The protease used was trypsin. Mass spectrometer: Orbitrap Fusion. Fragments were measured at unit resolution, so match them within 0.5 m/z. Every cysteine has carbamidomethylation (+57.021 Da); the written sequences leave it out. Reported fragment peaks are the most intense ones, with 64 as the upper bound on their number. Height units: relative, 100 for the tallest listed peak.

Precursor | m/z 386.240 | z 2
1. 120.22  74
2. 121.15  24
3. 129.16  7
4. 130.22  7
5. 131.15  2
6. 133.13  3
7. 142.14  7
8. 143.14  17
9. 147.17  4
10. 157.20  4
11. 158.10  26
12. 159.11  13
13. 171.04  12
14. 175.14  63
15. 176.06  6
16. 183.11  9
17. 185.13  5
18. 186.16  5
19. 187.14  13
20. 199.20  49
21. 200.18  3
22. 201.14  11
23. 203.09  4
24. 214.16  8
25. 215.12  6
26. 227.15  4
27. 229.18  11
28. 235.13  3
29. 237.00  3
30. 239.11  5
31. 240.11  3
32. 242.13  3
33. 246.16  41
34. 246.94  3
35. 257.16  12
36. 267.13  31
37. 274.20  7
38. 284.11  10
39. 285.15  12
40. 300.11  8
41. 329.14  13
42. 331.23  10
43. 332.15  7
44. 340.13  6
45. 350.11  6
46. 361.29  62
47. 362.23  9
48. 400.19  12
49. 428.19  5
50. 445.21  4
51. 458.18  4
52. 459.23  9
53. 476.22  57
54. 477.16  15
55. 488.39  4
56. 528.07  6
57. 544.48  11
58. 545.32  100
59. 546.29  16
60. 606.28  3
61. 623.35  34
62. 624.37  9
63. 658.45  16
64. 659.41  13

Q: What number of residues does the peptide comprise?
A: Residues: 7.

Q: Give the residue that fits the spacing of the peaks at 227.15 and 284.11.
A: That is a gap of 56.96, so it matches glycine (G) (residue mass 57.02).

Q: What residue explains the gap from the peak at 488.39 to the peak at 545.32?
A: The distance between the peaks is 56.93, which fits the residue mass of glycine (G), 57.02.

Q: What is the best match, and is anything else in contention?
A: IIGLEAR, fairly high

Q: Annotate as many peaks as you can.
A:
545.32  y5+
175.14  y1+
199.20  a2+
246.16  y2+
158.10  y1-NH3+
546.29  y5+ isotope
658.45  y6+
229.18  y2-NH3+
284.11  b3+
227.15  b2+
157.20  y1-H2O+
488.39  y4+

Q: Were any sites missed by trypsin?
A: There are none.

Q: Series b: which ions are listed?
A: b2 and b3.

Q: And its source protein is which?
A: Tryptophan synthase beta chain (trpB, I7G1G4), residues 229 to 235.

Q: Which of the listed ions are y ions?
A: y1, y2, y4, y5 and y6.